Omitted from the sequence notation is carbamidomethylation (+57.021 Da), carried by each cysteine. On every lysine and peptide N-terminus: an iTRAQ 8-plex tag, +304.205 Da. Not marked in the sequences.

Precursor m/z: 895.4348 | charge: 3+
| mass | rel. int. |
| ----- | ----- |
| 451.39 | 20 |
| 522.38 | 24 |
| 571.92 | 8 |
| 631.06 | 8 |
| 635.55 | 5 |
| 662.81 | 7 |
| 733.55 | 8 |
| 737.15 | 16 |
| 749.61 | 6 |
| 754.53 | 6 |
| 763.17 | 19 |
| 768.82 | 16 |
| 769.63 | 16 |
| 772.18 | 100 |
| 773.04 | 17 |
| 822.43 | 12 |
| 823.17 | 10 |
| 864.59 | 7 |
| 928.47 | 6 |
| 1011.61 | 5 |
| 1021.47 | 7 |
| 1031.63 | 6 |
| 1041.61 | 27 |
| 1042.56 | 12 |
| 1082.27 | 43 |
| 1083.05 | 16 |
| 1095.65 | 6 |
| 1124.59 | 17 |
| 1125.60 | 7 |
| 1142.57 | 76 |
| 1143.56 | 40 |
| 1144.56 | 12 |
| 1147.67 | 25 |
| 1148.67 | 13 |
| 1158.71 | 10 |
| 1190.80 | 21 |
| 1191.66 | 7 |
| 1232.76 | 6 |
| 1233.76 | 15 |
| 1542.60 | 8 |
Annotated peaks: 451.39 y1 +K | 522.38 y2 +A | 635.55 y3 +L | 749.61 y4 +N | 864.59 y5 +D | 1011.61 y6 +M(ox) | 1158.71 y7 +F | 772.18 y11++ | 822.43 y12++ +T | 928.47 b5 | 1041.61 b6 +I | 1142.57 b7 +T | 571.92 b7++ | 1082.27 b16++ | 763.17 y11-H2O++ | 1124.59 b7-H2O | 1042.56 b6 M+1 | 1143.56 b7 M+1
First choice: FDSNCITPGTEFM(ox)DNLAK
Estimated confidence: fairly high
Elemental formula: C102[13C]14H182N28[15N]2O38S2 | Calculated mass: 2683.3083 Da | Error: -9.6 ppm | Measured neutral mass: 2683.283 Da | Residues the ladder does not order: F1-C5, P8-E11

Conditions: The sample was prepared from Rattus rattus. Proteolysis: trypsin. The fragmentation method was CID, and the measurements were made on LTQ Orbitrap Velos. Fragment tolerance: 0.5 m/z.